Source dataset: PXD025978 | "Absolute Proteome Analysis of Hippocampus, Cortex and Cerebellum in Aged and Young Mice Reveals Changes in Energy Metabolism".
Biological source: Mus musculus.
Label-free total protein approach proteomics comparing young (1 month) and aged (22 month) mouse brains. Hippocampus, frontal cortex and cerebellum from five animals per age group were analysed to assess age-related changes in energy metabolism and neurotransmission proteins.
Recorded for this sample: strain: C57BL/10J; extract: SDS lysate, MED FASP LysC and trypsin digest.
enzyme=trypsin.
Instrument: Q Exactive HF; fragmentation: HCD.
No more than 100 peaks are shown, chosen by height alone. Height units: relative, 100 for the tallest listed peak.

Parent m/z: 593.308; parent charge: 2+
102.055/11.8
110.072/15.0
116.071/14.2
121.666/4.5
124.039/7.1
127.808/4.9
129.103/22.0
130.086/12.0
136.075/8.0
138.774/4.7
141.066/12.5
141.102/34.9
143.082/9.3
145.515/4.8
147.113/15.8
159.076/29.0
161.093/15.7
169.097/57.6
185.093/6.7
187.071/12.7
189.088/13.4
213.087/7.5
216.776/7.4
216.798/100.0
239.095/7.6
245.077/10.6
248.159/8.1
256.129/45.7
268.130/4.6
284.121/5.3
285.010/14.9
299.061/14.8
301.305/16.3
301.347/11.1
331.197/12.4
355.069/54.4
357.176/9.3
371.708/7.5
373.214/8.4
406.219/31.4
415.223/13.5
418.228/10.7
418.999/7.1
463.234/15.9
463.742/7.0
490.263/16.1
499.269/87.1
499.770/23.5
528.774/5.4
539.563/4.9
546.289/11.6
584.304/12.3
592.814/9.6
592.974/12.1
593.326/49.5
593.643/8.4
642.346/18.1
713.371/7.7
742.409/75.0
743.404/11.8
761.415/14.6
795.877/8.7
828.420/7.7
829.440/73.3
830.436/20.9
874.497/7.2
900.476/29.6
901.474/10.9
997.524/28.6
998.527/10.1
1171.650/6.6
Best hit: STPASPVQSPSK
How sure: 0.99
Modified residues: none
Formula: C50H84N14O19
Monoisotopic mass: 1184.6037 Da
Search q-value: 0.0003
Organism: Mus musculus
Observed mass: 1184.601 Da
Residues whose order the peaks leave open: S1-T2, P6-V7, P10-S11
Annotation: 499.269 (y10^2); 742.409 (y7); 829.440 (y8); 169.097 (internal PA); 256.129 (internal PAS); 141.102 (internal PA-CO); 406.219 (y8-H2O^2); 900.476 (y9); 159.076 (internal AS); 997.524 (y10); 499.770 (y10^2 isotope); 129.103 (y1-H2O); 830.436 (y8 isotope); 490.263 (y10-H2O^2); 147.113 (y1); 161.093 (a2); 415.223 (y8^2); 189.088 (b2); 141.066 (internal AS-H2O); 331.197 (y3); 584.304 (p-H2O^2); 130.086 (y1-NH3); 546.289 (y5); 901.474 (y9 isotope); 418.228 (y4); 998.527 (y10 isotope); 357.176 (b4); 371.708 (y7^2); 185.093 (internal SP); 268.130 (b3-H2O)